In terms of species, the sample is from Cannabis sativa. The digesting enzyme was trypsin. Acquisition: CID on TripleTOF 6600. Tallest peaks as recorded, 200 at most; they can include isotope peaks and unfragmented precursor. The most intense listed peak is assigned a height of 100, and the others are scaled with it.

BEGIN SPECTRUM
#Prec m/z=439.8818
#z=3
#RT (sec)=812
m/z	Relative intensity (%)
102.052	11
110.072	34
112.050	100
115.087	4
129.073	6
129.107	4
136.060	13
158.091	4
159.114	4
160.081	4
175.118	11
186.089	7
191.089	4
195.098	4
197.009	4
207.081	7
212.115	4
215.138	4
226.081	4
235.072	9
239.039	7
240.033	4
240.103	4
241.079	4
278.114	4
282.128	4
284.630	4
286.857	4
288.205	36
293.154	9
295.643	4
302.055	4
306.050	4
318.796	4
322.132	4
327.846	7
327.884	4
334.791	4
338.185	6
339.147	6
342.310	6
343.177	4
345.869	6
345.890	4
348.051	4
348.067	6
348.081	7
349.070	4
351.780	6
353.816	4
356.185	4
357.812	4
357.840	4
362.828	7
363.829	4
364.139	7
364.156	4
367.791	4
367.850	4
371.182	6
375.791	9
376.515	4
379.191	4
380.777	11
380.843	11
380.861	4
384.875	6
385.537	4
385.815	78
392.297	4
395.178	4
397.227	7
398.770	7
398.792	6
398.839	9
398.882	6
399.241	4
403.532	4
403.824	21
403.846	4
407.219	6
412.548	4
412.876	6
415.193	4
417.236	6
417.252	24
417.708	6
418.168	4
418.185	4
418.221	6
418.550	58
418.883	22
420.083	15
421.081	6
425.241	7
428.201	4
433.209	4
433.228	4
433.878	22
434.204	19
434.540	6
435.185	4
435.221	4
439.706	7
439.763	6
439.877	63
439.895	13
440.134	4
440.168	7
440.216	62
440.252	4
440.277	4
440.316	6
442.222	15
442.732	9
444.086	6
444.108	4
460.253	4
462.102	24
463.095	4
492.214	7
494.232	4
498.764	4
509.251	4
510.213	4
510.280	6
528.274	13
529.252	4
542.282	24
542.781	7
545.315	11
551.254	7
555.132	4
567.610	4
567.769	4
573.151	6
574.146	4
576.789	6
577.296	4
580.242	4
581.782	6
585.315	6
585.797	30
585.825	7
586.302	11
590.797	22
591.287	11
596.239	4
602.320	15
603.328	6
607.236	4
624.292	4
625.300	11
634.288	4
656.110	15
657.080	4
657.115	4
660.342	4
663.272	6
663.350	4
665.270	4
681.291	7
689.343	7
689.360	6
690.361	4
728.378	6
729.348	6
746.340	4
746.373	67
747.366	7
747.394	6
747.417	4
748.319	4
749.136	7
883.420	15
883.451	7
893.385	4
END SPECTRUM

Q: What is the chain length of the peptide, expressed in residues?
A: 12 amino acid residues.

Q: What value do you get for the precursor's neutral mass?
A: (m/z − 1.00728) × 3 = 1316.624 Da.

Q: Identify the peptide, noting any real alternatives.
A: M(ox)SSIHGSGQEIR (99%)

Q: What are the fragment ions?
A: y7 746.373; parent 3+ 439.877; parent-CH4SO 3+ 418.550; y2 288.205; imm. H 110.072; y11 2+ 585.797; y3 417.252; y10 2+ 542.282; parent-CH4SO 3+ isotope 418.883; parent-H2O 3+ 433.878; parent-NH3 3+ 434.204; y8 2+ 442.222; y5 602.320; y4-NH3 528.274; y1 175.118; y4 545.315; y11 2+ isotope 586.302; b2 235.072; y5-NH3 2+ 293.154; a2 207.081; y10 2+ isotope 542.781; y8 883.451; int SIH 338.185; parent-NH3 3+ isotope 434.540; y11-H2O 2+ 576.789; y5 isotope 603.328; y6 689.360; y7-H2O 728.378; y7-NH3 729.348; y1-NH3 158.091; y3-H2O 399.241; b4 435.185; y9 2+ 498.764; y11-H2O 2+ isotope 577.296; y6 isotope 690.361

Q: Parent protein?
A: Peroxidase (LOC115723402, A0A803NKV4), residues 301 to 312; number of other genes with the same peptide: 2.

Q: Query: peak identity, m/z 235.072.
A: m/z 235.072 is identified as b2, representing the first 2 residues (MS), charge 1+.

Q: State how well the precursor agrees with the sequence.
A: The calculated m/z equals 439.8787; accordingly, the error equals +7.0 ppm.